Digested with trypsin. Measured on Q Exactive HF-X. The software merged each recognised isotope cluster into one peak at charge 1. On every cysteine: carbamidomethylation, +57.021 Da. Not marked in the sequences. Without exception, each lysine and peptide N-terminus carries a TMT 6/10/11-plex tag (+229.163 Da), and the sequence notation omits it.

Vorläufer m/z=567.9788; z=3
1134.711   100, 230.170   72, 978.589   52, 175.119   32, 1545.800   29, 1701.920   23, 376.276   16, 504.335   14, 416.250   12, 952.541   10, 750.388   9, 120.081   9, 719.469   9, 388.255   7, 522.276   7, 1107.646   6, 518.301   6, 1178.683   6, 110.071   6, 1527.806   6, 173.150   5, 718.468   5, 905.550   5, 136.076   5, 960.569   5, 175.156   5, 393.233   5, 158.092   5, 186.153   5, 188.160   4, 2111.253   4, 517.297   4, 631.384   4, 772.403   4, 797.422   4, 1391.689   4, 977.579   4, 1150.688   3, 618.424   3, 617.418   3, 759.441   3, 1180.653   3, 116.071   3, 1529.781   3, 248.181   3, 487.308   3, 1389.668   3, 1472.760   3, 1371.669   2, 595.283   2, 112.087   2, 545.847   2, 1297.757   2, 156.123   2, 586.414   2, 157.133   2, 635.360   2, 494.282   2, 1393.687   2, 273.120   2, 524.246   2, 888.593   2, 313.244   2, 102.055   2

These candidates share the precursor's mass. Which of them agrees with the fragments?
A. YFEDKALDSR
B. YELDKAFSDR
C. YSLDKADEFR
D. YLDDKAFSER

B
For the b and y ions, the match counts are 4 for A, 12 for B, 3 for C and 3 for D.

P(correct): 99%
Fragment matches: 102.055 [immonium E], 112.087 [immonium R-NH3], 120.081 [immonium F], 136.076 [immonium Y], 158.092 [y1-NH3], 175.119 [y1], 230.170 [tag ion], 273.120 [y2-NH3], 393.233 [b1], 494.282 [a2], 522.276 [b2], 524.246 [y4], 595.283 [y5], 635.360 [b3], 750.388 [b4], 952.541 [y6], 1107.646 [b5], 1150.688 [a6], 1178.683 [b6], 1180.653 [y8], 1527.806 [b9], 1701.920 [precursor]